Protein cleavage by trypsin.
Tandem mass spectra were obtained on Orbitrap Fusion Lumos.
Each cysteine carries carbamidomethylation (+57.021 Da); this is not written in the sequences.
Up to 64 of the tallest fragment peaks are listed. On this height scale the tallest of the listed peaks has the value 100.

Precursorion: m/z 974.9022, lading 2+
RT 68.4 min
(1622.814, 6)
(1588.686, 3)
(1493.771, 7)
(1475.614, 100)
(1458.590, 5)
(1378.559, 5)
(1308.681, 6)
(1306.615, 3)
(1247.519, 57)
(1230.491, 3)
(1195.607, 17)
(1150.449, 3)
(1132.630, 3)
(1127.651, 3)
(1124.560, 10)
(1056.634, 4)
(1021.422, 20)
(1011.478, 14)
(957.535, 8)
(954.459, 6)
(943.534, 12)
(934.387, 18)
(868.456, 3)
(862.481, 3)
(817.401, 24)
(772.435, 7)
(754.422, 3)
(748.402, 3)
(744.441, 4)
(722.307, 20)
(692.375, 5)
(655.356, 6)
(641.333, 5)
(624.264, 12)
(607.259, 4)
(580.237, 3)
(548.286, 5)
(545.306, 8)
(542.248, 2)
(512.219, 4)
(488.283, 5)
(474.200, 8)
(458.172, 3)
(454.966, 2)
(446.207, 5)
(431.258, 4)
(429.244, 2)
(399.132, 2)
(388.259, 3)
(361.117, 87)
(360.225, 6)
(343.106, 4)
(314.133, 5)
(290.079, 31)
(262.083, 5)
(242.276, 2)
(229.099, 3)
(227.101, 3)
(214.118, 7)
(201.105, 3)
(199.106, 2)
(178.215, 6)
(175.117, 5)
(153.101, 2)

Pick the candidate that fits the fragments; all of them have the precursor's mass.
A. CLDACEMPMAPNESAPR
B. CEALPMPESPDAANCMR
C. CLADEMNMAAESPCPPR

B fits best. Per candidate, the matched b and y ions number 1 for A, 14 for B and 1 for C.

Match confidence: secure
Peak labels:
m/z 175.117: y1
m/z 199.106: PE-CO internal
m/z 201.105: PM-CO internal
m/z 227.101: PE internal
m/z 229.099: PM internal
m/z 262.083: a2
m/z 290.079: b2
m/z 314.133: PES internal
m/z 343.106: b3-H2O
m/z 361.117: b3
m/z 446.207: a4
m/z 474.200: b4
m/z 580.237: y4
m/z 624.264: y11^2
m/z 722.307: y6
m/z 934.387: y8
m/z 1021.422: y9
m/z 1150.449: y10
m/z 1230.491: y11-NH3
m/z 1247.519: y11
m/z 1378.559: y12
m/z 1458.590: y13-NH3
m/z 1475.614: y13
m/z 1588.686: y14
Probably mixed in: VNIEGGAIALGHPLGASGCR (2+, m/z 975.00): b2 214.118, y6 607.259, y8 817.401, y9 954.459, y10 1011.478, y11 1124.560, y12 1195.607, y13 1308.681, y16 1493.771, y17 1622.814